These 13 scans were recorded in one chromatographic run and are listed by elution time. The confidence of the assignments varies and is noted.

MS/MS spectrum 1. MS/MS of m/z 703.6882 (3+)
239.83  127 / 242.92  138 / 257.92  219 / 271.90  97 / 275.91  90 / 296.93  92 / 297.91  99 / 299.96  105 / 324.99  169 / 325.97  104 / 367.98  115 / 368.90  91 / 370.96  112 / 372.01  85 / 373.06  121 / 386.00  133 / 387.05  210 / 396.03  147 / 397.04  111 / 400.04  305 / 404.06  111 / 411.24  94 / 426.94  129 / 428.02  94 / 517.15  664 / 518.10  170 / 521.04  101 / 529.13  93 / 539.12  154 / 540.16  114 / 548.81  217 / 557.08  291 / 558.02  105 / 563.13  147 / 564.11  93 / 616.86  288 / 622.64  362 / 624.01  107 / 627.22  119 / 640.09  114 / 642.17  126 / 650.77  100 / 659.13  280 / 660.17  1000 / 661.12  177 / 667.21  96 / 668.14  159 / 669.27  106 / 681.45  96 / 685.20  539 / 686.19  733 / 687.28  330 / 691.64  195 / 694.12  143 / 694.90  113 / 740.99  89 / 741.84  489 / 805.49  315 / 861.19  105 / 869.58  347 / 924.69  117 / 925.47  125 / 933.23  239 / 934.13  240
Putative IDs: {"LEQQQANAEPEQQVDPRK selected as M+1": "60%", "LEQQQANAEPEEQVDPRK": "5%"}
Fragment matches (best match): y3+ (400.04); y9++ (548.81); y16+++ (622.64); b5+ (627.22); y13++ (741.84); y14++ (805.49); y15++ (869.58)

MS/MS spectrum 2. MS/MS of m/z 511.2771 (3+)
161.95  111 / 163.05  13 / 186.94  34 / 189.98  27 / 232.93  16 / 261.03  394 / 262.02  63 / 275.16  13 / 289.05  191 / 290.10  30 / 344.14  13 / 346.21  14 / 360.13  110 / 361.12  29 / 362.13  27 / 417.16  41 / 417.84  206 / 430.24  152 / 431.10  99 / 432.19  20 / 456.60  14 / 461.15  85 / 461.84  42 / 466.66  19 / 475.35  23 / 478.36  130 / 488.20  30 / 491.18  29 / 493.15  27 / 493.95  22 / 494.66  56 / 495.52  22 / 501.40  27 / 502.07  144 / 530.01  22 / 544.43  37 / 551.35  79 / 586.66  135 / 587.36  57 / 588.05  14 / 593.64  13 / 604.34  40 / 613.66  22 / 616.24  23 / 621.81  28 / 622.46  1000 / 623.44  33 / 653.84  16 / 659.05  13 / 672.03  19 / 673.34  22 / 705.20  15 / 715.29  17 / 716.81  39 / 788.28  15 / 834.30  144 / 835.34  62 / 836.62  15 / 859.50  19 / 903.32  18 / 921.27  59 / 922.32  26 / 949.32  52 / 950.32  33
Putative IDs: {"[Delta:H(2)C(2)]-VYAAIEAGDKAAAQK": "75%"}
Fragment matches: a2+ (261.03); b2+ (289.05); b3+ (360.13); b3+ isotope (361.12); y4+ (417.16); y9++ (430.24); y5+ (488.20); y10++ (494.66); y11++ (551.35); y12++ (586.66); y6+ (616.24); y13++ (622.46); b6+ (673.34)

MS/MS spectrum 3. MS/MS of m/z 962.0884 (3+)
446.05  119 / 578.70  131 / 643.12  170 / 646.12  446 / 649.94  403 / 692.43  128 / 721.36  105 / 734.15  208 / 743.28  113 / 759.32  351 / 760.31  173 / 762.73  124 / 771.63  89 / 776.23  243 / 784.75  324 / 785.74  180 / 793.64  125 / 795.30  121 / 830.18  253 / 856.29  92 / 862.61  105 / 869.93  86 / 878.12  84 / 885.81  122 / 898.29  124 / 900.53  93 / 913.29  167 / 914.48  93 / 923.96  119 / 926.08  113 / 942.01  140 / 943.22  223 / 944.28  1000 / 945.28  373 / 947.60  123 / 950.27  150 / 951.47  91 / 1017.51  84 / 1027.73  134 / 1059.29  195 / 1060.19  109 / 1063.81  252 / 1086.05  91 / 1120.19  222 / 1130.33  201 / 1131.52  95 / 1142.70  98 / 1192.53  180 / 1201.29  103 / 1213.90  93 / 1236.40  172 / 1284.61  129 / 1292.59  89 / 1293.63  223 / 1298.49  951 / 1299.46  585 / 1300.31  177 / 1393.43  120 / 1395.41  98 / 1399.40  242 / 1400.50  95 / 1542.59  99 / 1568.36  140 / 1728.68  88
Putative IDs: {"DALNSGSAGTEDEVTTPAADNAIAEAAER plus a calcium ion in place of two protons (+37.947 Da), site not determined": "90%"}
Fragment matches: y4+ (446.05); y6+ (646.12); y13++ (649.94); b14++ (692.43); b15-H2O++ (734.15); b15++ (743.28); y7+ (759.32); y7+ isotope (760.31); b16-H2O++ (784.75); b16++ (793.64); y8+ (830.18); b19++ (913.29); y9+ (944.28); y9+ isotope (945.28); b21++ (1027.73); y10+ (1059.29); y10+ isotope (1060.19); y22++ or b23++ (1120.19); y11+ (1130.33); y11+ isotope (1131.52); y24++ (1192.53); y12+ (1201.29); y25++ (1236.40); y13+ (1298.49); y13+ isotope (1299.46); y14+ (1399.40); y14+ isotope (1400.50); y17+ (1728.68)

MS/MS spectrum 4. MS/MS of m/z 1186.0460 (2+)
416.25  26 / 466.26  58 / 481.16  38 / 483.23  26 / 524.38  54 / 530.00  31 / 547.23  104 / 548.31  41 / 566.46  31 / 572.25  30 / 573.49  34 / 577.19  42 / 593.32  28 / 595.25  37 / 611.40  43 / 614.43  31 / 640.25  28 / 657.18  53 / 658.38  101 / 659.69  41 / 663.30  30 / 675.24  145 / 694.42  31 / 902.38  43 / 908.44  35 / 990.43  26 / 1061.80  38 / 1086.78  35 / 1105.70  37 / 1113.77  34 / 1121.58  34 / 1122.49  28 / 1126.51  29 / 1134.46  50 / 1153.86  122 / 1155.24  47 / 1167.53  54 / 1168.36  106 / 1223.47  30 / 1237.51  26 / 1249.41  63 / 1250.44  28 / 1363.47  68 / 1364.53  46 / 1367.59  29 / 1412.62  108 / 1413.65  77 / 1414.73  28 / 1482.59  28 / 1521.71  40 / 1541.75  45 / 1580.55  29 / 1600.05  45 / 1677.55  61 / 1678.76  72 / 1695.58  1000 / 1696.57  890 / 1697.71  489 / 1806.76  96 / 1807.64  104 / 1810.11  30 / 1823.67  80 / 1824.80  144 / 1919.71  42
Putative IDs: {"M[Oxidation]TANLQPGEYDMTC[Carbamidomethyl]GLLTNPK selected as M+1": "98%"}
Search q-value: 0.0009
Fragment matches: b4-H2O+ (416.25); b5-NH3+ (530.00); b5+ (547.23); b5+ isotope (548.31); y5+ (572.25); b6-H2O+ (657.18); b6-NH3+ (658.38); b6+ (675.24); y8+ (902.38); b10+ (1121.58); b10+ isotope (1122.49); y10+ (1134.46); y11+ (1249.41); y11+ isotope (1250.44); b12+ (1367.59); y12+ (1412.62); y12+ isotope (1413.65); y13+ (1541.75); y14-H2O+ (1580.55); y15-H2O+ (1677.55); y15-NH3+ (1678.76); y15+ (1695.58); y15+ isotope (1696.57); y16-NH3+ (1806.76); y16-NH3+ isotope (1807.64); y16+ (1823.67); y17-NH3+ (1919.71)

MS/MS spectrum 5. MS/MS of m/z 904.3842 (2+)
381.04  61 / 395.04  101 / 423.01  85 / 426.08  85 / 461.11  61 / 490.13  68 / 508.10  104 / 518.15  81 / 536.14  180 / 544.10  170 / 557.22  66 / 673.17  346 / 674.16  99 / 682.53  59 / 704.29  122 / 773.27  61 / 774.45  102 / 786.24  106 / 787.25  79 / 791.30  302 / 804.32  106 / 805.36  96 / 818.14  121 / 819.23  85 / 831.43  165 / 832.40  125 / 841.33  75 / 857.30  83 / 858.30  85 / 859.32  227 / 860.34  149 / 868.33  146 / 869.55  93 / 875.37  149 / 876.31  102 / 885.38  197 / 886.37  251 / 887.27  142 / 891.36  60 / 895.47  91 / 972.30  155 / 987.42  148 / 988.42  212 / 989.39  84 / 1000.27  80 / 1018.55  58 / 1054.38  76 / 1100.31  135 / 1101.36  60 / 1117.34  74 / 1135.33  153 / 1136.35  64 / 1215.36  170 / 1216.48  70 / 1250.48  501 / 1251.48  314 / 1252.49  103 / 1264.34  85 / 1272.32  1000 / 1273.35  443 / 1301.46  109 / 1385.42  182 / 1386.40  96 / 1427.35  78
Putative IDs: {"GSDYIGDQDAIEYMCK": "99%"}
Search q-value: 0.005
Fragment matches: y3+ (381.04); a4+ (395.04); b4+ (423.01); a5+ (508.10); b5-H2O+ (518.15); b5+ (536.14); y4+ (544.10); y5+ (673.17); y5+ isotope (674.16); y6+ (786.24); b8-H2O+ (818.14); y7+ (857.30); precursor-H2O++ (895.47); y8+ (972.30); y9+ (1100.31); y9+ isotope (1101.36); b11-H2O+ (1117.34); b11+ (1135.33); b11+ isotope (1136.35); y10+ (1215.36); y10+ isotope (1216.48); b12+ (1264.34); y11+ (1272.32); y11+ isotope (1273.35); y12+ (1385.42); y12+ isotope (1386.40); b13+ (1427.35)

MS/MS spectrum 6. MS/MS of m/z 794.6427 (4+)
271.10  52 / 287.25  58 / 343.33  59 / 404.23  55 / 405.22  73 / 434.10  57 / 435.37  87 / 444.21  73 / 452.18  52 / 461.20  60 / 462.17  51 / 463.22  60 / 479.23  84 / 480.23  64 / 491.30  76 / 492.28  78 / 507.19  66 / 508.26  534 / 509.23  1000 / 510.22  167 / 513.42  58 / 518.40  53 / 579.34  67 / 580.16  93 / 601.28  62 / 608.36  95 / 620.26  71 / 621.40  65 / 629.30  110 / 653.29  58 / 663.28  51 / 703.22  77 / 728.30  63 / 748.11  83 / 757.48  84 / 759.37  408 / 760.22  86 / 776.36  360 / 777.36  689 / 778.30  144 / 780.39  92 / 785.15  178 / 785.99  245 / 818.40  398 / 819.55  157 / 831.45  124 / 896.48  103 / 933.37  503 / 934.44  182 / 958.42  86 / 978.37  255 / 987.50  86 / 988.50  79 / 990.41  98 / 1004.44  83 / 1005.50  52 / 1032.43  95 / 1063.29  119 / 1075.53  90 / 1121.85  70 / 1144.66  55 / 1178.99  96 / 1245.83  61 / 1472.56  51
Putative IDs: {"DSGDGKVQTLGAVEHSPLYTSVDPLQSMSR selected as M+1": "90%"}
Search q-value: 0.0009
Fragment matches: y4-NH3+ (463.22); y5+ (608.36); y6-H2O+ (703.22); b15++ or b22+++ (748.11); a8+ (759.37); y7+ (818.40); y7+ isotope (819.55); b18++ (896.48); y8+ (933.37); y8+ isotope (934.44); b19++ (978.37); y9+ (1032.43); b22++ (1121.85); b23++ (1178.99)

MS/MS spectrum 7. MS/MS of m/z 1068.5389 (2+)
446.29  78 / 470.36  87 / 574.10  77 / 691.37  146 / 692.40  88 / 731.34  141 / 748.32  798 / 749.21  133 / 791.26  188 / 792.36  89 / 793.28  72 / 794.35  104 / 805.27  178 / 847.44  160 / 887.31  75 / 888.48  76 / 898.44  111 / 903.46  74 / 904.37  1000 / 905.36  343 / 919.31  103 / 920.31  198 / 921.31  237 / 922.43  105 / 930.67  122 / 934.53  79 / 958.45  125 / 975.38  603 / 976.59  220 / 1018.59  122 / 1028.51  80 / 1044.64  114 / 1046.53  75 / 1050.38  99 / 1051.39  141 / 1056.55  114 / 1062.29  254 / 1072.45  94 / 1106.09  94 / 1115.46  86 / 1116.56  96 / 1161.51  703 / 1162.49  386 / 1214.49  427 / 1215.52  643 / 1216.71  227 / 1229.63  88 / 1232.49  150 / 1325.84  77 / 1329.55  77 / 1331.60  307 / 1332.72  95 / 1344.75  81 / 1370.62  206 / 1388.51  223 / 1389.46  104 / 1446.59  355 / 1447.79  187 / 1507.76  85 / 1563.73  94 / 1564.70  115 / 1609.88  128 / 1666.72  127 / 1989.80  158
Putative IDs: {"ALVDAGYDGIVSAGVGNGN[Ammonia-loss]LYK": "35%", "ALVDAGYDGIVSAGVGN[Ammonia-loss]GNLYK": "35%"}
Fragment matches (best match): b5+ (470.36); y6+ (691.37); y7-NH3+ (731.34); y7+ (748.32); y7+ isotope (749.21); b8+ (805.27); y8+ (847.44); y9-NH3+ (887.31); y9+ (904.37); y9+ isotope (905.36); y10-NH3+ or b10-NH3+ (958.45); y10+ or b10+ (975.38); a11+ (1046.53); y11+ (1062.29); y12+ (1161.51); y12+ isotope (1162.49); b13-H2O+ (1214.49); b13+ (1232.49); y14+ (1331.60); y14+ isotope (1332.72); b15-H2O+ (1370.62); b15+ (1388.51); b15+ isotope (1389.46); y15+ (1446.59); y15+ isotope (1447.79); y16+ (1609.88); y17+ (1666.72); b21+ (1989.80)

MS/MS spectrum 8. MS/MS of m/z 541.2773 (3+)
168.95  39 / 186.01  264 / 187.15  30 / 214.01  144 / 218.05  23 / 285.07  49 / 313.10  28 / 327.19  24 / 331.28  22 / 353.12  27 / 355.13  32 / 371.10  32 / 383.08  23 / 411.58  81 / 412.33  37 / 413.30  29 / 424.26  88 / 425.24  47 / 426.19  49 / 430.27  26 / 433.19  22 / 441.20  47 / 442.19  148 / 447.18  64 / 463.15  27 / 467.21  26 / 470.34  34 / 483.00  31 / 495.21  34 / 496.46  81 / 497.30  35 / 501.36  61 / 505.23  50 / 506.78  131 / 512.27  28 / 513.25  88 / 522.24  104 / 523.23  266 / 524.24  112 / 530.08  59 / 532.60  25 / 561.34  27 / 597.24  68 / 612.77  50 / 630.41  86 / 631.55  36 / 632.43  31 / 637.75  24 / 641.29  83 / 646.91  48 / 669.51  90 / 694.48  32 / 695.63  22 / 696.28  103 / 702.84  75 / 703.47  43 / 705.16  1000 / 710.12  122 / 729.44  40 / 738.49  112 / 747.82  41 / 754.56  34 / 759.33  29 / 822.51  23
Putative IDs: {"NVALEEQAVEAVLAK with a calcium ion in place of two protons (+37.947 Da) (unlocalised)": "90%"}
Fragment matches: a2+ (186.01); b2+ (214.01); y2+ (218.05); b3+ (285.07); y3+ (331.28); b7++ (411.58); y4+ (430.27); y5+ (501.36); y6+ (630.41); y6+ isotope (631.55); y12++ (669.51); y13++ (705.16); b14++ (738.49); y14++ (754.56)

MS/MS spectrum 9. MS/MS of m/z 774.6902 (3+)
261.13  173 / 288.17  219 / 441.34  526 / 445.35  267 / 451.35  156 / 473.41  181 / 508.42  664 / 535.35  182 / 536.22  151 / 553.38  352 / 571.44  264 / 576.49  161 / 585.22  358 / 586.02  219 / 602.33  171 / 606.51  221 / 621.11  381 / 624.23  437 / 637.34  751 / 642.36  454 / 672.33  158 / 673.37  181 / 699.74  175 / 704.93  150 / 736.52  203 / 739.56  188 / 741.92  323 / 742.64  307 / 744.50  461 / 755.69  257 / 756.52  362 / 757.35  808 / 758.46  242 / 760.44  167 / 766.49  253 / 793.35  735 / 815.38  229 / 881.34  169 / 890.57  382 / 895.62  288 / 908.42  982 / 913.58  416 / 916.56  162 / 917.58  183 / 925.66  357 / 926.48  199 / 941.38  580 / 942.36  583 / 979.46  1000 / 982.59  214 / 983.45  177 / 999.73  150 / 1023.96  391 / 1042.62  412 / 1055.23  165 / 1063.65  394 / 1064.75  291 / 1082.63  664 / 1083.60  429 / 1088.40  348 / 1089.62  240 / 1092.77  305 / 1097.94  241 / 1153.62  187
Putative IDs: {"VPYIAQVMNDAPAVASTDYMK and a calcium ion in place of two protons (+37.947 Da), position not fixed by the fragments": "40%"}
Fragment matches: y2-NH3+ (261.13); y3+ (441.34); a4+ (445.35); b4+ (473.41); b10-H2O++ (576.49); b10++ (585.22); b11++ (621.11); b6+ (672.33); b13++ (704.93); y6+ (744.50); y7+ (815.38); y17++ (925.66); b18++ (941.38); y19++ (1063.65); y10+ (1082.63); y10+ isotope (1083.60); b20++ (1088.40); y11+ (1153.62)

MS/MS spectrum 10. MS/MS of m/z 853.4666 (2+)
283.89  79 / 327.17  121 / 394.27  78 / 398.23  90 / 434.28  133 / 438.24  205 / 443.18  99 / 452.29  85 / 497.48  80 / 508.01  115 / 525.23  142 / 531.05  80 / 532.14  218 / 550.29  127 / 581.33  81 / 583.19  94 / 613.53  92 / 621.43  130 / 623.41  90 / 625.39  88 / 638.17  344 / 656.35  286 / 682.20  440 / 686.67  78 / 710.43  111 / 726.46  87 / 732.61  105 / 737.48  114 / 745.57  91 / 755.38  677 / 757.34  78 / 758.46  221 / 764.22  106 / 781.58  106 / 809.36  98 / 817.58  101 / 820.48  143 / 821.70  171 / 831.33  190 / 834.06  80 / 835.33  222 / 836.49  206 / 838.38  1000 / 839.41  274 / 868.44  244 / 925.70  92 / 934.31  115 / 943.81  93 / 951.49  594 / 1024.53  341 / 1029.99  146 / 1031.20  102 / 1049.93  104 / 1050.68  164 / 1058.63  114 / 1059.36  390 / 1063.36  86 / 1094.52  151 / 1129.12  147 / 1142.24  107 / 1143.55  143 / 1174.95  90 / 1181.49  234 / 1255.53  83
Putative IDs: {"[Delta:H(2)C(2)]-ALLNSMVIGVTEGFTK": "85%"}
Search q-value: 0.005
Fragment matches: b4+ (438.24); y4+ (452.29); b5+ (525.23); y5+ (581.33); b6-H2O+ (638.17); b6+ (656.35); y6+ (682.20); b7+ (755.38); y8+ (838.38); y8+ isotope (839.41); b8+ (868.44); y9+ (951.49); b10+ (1024.53); y10+ (1050.68); y11+ (1181.49)

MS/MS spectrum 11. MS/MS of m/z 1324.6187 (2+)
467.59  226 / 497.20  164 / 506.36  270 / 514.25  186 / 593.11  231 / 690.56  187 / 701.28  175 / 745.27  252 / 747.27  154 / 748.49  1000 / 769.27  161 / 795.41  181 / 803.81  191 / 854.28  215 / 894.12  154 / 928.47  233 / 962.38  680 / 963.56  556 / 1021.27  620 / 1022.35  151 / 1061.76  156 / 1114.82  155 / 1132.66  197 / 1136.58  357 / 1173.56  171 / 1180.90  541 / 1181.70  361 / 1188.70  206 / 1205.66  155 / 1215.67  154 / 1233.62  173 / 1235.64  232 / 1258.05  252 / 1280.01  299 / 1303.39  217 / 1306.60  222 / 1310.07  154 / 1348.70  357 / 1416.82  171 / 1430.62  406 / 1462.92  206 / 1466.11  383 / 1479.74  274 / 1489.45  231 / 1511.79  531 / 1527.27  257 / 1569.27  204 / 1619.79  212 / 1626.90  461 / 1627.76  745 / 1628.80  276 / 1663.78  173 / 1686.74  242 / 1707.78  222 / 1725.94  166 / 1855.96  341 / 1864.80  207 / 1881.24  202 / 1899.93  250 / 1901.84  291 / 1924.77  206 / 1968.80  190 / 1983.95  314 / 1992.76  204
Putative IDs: {"FIEADFAQ[Deamidated]VDYTDAVTILENC[Carbamidomethyl]GR": "30%", "FIEADFAQVDYTDAVTILENC[Carbamidomethyl]GR selected as M+1": "30%"}
Fragment matches (best match): y4+ (506.36); y6+ (748.49); y8+ (962.38); y9+ (1061.76); y10+ (1132.66); y12+ (1348.70); y13+ (1511.79); y14+ (1626.90); b15+ (1686.74); y15-H2O+ (1707.78); y15+ (1725.94)

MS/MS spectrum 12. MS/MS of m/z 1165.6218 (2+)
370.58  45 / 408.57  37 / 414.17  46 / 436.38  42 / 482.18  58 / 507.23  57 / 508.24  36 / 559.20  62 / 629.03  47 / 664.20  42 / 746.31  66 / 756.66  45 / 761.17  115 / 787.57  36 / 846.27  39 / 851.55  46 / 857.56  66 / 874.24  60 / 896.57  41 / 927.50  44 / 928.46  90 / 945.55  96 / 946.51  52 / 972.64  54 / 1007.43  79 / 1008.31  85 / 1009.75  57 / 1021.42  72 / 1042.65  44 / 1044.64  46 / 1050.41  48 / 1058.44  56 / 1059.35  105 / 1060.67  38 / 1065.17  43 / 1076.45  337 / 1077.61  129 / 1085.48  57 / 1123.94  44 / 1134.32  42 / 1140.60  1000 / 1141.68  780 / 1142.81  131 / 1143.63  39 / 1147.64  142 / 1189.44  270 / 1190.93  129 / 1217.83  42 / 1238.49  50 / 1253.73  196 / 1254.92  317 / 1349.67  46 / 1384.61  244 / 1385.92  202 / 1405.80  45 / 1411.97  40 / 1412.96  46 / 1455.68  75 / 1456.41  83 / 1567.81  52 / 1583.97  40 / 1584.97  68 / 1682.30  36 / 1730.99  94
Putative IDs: {"AMLPDAFQAMLPAPLASVASTVK selected as M+1": "90%"}
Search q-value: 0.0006
Fragment matches: b7+ (746.31); a8+ (846.27); b8+ (874.24); b9-H2O+ (927.50); b9-NH3+ (928.46); b9+ (945.55); b9+ isotope (946.51); y10+ (972.64); b10-H2O+ (1058.44); b10-NH3+ (1059.35); b10+ (1076.45); b10+ isotope (1077.61); y12+ (1140.60); y12+ isotope (1141.68); b11+ (1189.44); y13+ (1253.73); y14+ (1384.61); y15+ (1455.68); b15+ (1567.81); y16+ (1583.97); y17+ (1730.99)

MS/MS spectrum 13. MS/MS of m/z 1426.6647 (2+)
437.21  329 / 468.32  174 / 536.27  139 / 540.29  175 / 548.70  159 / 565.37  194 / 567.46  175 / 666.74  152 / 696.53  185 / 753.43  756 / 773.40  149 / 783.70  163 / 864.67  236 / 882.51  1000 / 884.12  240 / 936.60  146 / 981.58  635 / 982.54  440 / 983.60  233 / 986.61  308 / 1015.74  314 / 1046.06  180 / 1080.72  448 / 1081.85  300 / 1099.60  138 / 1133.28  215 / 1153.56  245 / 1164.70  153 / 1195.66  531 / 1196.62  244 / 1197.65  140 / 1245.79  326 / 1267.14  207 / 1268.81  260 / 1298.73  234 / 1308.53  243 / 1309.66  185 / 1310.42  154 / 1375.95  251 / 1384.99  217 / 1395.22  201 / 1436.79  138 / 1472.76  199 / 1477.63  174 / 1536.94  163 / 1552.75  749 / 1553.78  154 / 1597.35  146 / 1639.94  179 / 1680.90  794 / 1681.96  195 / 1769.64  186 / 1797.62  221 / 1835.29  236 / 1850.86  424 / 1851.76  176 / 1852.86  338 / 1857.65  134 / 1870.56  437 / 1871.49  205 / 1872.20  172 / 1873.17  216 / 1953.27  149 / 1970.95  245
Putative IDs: {"EGVITVEDGTGLQ[Deamidated]DELDVVEGMQFDR": "60%", "EGVITVEDGTGLQDELDVVEGMQFDR selected as M+1": "25%"}
Fragment matches (best match): y3+ (437.21); y4+ (565.37); y5+ (696.53); y6+ (753.43); y7+ (882.51); y8+ (981.58); y8+ isotope (982.54); y9+ (1080.72); y9+ isotope (1081.85); y10+ (1195.66); y10+ isotope (1196.62); y13+ (1552.75); y13+ isotope (1553.78); b16-H2O+ (1639.94); b19+ (1970.95)

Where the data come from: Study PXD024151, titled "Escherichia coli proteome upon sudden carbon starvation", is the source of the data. Sampled organism(s): Escherichia coli. Cells lysed in urea/SDS with bead beating, reduced, alkylated, S-trap trypsin digestion, C18 desalting; nano reversed-phase C18 LC, 150 min gradient, LTQ Orbitrap Elite data-dependent top-20 CID. Experimental condition: material: cells. Protein digestion was performed with trypsin. Precursors were fragmented using CID; instrument: LTQ Orbitrap Elite. Fragments were measured at unit resolution, so match them within 0.5 m/z.